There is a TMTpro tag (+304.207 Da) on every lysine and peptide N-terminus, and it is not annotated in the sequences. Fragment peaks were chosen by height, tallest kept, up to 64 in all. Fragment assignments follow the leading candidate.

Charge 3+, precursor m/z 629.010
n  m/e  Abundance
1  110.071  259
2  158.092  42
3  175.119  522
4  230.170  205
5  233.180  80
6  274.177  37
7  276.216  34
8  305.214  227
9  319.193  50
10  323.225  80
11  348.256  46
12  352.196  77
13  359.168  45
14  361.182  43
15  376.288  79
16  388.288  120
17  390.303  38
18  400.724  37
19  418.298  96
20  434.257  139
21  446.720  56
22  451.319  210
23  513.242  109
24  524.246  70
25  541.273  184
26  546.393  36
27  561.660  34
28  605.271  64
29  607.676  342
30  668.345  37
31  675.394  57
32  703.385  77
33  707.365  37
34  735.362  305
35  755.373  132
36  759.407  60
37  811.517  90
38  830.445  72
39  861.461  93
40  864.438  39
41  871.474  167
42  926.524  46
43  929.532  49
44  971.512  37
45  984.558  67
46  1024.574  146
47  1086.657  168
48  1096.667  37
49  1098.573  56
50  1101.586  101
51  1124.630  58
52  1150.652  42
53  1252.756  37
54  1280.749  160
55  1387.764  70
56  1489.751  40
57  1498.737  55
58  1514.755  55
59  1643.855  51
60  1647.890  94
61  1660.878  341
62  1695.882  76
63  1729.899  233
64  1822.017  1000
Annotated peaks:
* 175.119 = y1+ +R
* 361.182 = y3+ +AD
* 605.271 = y5+ +PM(ox)
* 1150.652 = y7+ +LK
* 434.257 = b1+ +E
* 735.362 = b3+ +WD
* 1280.749 = b5+ +LK
* 158.092 = y1-NH3+
* 541.273 = y5-CH4SO+
* 1086.657 = y7-CH4SO+
* 1387.764 = y9-CH4SO+
* 707.365 = a3+
* 1252.756 = a5+
* 607.676 = parent-CH4SO+++
* 305.214 = tag ion
Match: EWDLKPM(ox)ADR (prob. 0.98)
Modifications: oxidation on M7
Theoretical neutral mass: 1884.0061 Da
Bond coverage: 5 of 9
Residues the ladder does not order: W2-D3, L4-K5, P6-M7, A8-D9

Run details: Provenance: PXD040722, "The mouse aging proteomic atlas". Taxon: Mus musculus. Sample conditions: strain: C57BL/6J; genotype: wild type; mixed in run: ages 6, 15, 24 and 30 months. The peptides come from proteins digested with trypsin. Instrument = Orbitrap Fusion Lumos.